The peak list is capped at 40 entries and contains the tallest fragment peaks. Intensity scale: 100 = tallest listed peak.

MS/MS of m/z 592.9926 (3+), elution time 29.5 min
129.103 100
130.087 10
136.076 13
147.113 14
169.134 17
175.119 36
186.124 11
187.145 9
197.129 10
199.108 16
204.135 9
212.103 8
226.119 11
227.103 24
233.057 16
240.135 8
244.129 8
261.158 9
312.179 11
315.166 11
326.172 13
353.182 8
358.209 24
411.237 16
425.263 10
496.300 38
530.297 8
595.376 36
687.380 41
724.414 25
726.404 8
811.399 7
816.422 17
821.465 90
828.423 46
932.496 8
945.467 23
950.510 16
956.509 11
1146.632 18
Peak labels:
mz,ion
175.12,y1
312.18,y2
425.26,y3
496.30,y4
595.38,y5
724.41,y6
821.47,y7
411.24,y7²⁺
950.51,y8
1146.63,y10
244.13,b2
530.30,b5
956.51,b9
932.50,y8-H2O
816.42,y15-NH3²⁺
226.12,b2-H2O
227.10,b2-NH3
169.13,PV-CO internal
186.12,GK internal
197.13,PV internal
199.11,TP internal
326.17,PVE internal
Best candidate: KDTGKTPVEPEVAIHR
Posterior probability: 99%
Monoisotopic mass: 1775.9530 Da | Error: +1.7 ppm | Explained intensity: 55% | Cleavages seen: 11 of 15

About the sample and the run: Biological source: Homo sapiens. MS2 fragmentation method: HCD.